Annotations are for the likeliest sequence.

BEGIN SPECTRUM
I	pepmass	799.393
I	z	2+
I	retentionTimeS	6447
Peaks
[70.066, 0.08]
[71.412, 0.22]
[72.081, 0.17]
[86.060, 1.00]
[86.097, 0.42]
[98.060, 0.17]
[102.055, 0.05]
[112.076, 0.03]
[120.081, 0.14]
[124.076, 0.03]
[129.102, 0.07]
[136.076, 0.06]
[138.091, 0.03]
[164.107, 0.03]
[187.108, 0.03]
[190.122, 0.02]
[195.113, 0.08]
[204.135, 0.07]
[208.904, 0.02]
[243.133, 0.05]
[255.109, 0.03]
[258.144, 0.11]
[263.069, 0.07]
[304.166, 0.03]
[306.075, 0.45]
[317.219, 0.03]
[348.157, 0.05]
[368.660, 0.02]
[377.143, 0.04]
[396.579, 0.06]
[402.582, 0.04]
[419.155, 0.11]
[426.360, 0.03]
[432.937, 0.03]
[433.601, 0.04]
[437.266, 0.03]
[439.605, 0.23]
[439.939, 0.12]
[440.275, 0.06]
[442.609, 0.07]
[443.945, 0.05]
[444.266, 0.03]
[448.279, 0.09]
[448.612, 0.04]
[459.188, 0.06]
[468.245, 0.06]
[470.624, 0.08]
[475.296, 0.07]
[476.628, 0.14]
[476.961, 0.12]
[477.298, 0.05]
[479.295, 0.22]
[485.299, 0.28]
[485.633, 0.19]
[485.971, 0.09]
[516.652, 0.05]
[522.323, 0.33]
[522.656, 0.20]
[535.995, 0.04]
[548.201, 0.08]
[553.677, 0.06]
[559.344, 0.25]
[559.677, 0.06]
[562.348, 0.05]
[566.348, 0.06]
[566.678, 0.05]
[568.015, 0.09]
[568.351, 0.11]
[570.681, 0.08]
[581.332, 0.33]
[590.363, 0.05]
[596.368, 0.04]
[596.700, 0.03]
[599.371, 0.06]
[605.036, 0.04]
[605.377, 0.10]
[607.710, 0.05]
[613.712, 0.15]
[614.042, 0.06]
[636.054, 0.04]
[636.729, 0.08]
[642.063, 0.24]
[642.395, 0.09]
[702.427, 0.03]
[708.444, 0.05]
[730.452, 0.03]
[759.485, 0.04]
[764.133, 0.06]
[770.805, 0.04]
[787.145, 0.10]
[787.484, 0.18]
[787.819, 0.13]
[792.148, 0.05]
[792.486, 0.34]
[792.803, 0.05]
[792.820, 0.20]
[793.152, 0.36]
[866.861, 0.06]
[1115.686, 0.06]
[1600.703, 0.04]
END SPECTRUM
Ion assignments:
* 204.14 = y2
* 317.22 = y3
* 581.33 = y5
* 306.08 = b2
* 419.16 = b3
* 548.20 = b4
* 129.10 = y1-H2O
* 187.11 = y2-NH3
* 86.10 = immonium L/I
* 102.06 = immonium E
* 136.08 = immonium Y
Leading candidate: (carb)-DM(ox)LEAGILDTYLGK
Certainty: 0.30
Next best: something unlisted 0.70
Neutral mass: 1596.771 Da

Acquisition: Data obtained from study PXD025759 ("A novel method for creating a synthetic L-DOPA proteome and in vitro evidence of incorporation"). The sample originates from Homo sapiens. Digestion enzyme: trypsin. The mass spectrometer was Q Exactive.